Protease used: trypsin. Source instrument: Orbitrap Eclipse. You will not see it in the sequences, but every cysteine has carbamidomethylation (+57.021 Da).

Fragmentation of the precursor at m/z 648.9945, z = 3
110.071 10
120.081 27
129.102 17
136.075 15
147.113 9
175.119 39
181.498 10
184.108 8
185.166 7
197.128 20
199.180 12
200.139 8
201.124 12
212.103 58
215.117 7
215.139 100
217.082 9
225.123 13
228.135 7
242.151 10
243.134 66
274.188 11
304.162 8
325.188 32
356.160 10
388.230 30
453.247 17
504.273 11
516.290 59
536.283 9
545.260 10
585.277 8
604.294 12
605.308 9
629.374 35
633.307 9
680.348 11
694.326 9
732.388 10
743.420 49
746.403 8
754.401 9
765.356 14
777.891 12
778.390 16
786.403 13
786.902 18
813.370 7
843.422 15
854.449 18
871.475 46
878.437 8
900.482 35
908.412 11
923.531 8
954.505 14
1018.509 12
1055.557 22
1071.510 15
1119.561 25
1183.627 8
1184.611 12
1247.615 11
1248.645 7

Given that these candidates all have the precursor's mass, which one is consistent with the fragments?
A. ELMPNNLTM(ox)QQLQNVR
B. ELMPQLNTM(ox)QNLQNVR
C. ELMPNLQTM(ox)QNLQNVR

(C)
b and y ions with a match: 8 for A, 11 for B and 13 for C.

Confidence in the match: secure
Ions assigned: 175.119 [y1], 184.108 [internal PN-CO], 200.139 [internal NL-CO], 212.103 [internal PN], 215.139 [a2], 225.123 [b2-H2O], 228.135 [internal NL], 242.151 [internal LQ], 243.134 [b2], 274.188 [y2], 325.188 [internal PNL], 356.160 [b3-H2O], 388.230 [y3], 453.247 [internal PNLQ], 516.290 [y4], 585.277 [b5], 629.374 [y5], 680.348 [b6-H2O], 743.420 [y6], 754.401 [y13-CH4SO++], 777.891 [y13-NH3++], 778.390 [y13-NH3++ 13C], 786.403 [y13++], 786.902 [y13++ 13C], 854.449 [y7-NH3], 871.475 [y7], 1018.509 [y8], 1055.557 [y9-CH4SO], 1119.561 [y9], 1183.627 [y10-CH4SO], 1247.615 [y10]